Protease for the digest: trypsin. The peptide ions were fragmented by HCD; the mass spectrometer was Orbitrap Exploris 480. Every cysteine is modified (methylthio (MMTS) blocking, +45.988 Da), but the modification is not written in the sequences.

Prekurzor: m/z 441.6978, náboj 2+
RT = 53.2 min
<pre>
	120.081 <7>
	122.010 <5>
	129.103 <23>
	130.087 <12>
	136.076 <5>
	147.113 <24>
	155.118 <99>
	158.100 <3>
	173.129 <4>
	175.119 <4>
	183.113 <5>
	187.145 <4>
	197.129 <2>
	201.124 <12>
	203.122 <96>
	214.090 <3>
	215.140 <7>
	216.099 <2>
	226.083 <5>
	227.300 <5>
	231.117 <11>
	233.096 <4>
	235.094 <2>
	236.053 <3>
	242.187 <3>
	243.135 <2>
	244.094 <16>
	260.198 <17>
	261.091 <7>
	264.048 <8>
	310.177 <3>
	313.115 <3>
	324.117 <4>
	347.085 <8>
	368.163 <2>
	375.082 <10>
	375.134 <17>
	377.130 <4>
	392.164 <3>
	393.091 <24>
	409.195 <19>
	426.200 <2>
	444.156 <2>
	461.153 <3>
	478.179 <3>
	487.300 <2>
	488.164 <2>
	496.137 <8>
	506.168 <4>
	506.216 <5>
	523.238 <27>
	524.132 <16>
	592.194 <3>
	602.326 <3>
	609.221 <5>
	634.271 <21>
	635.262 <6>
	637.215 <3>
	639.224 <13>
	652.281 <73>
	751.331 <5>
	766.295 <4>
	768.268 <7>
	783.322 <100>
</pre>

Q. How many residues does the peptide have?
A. Residue count: 7.

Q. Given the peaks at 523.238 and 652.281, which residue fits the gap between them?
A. They sit 129.043 apart, and that matches glutamate (E) (residue mass 129.043).

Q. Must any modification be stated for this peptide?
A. None to report.

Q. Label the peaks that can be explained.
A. 147.113 = y1; 260.198 = y2; 409.195 = y3; 523.238 = y4; 652.281 = y5; 783.322 = y6; 392.164 = y6^2; 231.117 = b2; 129.103 = y1-H2O; 130.087 = y1-NH3; 242.187 = y2-H2O; 506.216 = y4-NH3; 634.271 = y5-H2O; 766.295 = y6-NH3; 203.122 = a2; 216.099 = int(EN-CO); 226.083 = int(EN-H2O); 233.096 = int(ME-CO); 236.053 = int(NC-CO); 244.094 = int(EN); 261.091 = int(ME); 264.048 = int(NC); 375.082 = int(ENC-H2O); 375.134 = int(MEN); 377.130 = int(NCL); 393.091 = int(ENC); 524.132 = int(MENC)

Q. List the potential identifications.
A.
* VMENCLK: 99%

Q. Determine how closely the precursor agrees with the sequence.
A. The calculated value is m/z 441.6977, and the resulting error is +0.1 ppm.